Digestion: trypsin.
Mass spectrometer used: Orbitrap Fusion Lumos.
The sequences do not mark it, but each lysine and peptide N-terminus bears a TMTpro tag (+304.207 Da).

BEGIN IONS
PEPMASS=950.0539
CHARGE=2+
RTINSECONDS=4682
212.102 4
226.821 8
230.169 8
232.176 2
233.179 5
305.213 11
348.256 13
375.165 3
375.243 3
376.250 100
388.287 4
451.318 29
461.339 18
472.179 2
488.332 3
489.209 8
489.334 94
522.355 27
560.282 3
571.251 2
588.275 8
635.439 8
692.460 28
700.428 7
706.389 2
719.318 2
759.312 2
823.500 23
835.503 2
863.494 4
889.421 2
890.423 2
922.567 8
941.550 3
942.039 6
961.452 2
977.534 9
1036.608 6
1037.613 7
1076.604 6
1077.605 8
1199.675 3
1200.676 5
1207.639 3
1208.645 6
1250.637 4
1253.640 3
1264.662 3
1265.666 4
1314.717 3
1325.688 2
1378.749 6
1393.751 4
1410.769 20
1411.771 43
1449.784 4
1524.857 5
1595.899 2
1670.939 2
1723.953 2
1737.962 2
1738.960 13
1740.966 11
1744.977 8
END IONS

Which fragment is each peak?
y1+ +K = 451.318; y2+ +A = 522.355; y3+ +L = 635.439; y4+ +G = 692.460; y5+ +M = 823.500; y6+ +V = 922.567; y7+ +N = 1036.608; y8+ +Y = 1199.675; y10+ +PN = 1410.769; b1+ +A = 376.250; b2+ +I = 489.334; b4+ +PN = 700.428; b5+ +Y = 863.494; b6+ +N = 977.534; b7+ +V = 1076.604; b8+ +M = 1207.639; b9+ +G = 1264.662; y10-NH3+ = 1393.751; a1+ = 348.256; a2+ = 461.339; PN internal = 212.102; PNY internal = 375.165; PNYN internal = 489.209; PNYNV internal = 588.275; PNYNVM internal = 719.318; cleaved tag = 305.213; y7+ isotope = 1037.613; b9+ isotope = 1265.666

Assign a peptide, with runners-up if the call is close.
AIPNYNVMGLAK [confident, 99%]

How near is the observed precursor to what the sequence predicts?
Since the calculated m/z is 950.0545, the error works out to -0.7 ppm.

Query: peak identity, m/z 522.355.
The peak at m/z 522.355 comes from y2+, that is, the last 2 residues (AK), charge 1+.

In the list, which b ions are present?
b1, b2, b4, b5, b6, b7, b8 and b9.